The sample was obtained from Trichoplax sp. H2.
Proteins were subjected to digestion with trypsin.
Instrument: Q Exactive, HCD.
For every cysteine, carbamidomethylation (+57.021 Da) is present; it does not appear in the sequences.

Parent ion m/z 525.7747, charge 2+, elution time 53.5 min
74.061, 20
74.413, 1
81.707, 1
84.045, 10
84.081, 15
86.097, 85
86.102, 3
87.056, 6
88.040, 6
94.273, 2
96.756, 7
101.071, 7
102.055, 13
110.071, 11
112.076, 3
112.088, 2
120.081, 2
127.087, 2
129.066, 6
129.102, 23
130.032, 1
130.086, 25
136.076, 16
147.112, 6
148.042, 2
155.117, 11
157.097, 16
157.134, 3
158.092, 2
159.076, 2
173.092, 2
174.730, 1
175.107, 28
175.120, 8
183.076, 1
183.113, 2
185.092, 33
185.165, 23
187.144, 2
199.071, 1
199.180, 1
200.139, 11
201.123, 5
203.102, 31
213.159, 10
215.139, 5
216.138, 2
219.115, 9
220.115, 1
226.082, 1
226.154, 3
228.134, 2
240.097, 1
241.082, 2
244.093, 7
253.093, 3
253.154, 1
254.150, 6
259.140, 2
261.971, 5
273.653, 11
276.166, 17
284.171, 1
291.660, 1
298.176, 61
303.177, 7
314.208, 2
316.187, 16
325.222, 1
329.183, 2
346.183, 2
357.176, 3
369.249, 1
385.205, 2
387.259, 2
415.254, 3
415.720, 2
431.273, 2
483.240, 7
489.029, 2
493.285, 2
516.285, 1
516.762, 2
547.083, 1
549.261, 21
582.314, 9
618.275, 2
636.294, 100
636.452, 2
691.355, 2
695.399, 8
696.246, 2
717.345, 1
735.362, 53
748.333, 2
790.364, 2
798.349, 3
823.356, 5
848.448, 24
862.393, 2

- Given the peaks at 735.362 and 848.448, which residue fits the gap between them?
  The gap comes to 113.086. The residue that fits is leucine or isoleucine (L/I), residue mass 113.084.

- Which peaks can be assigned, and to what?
  y1 +R 175.12 | y2 +T 276.17 | y5 +GSE 549.26 | y6 +S 636.29 | y7 +V 735.36 | y8 +L 848.45 | b2 +TT 203.10 | b3 +L 316.19 | b4 +V 415.25 | y1-17 158.09 | y2-17 259.14 | y7-18 717.35 | y8-18^2 415.72 | b2-18 185.09 | b3-18 298.18 | a1 74.06 | a2 175.11 | a4 387.26 | int(LV-28) 185.17 | int(TL-28) 187.14 | int(LV) 213.16 | int(TL) 215.14 | int(TLV) 314.21 | imm(E-18) 84.05 | imm(L/I) 86.10 | imm(E) 102.06 | imm(R-17) 112.09

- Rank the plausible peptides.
  TTLVSGSETR, 0.99

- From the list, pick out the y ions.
  y1, y2, y5, y6, y7 and y8.

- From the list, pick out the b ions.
  b2, b3 and b4.

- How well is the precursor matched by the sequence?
  Theoretical m/z = 525.7749, thus error = -0.4 ppm.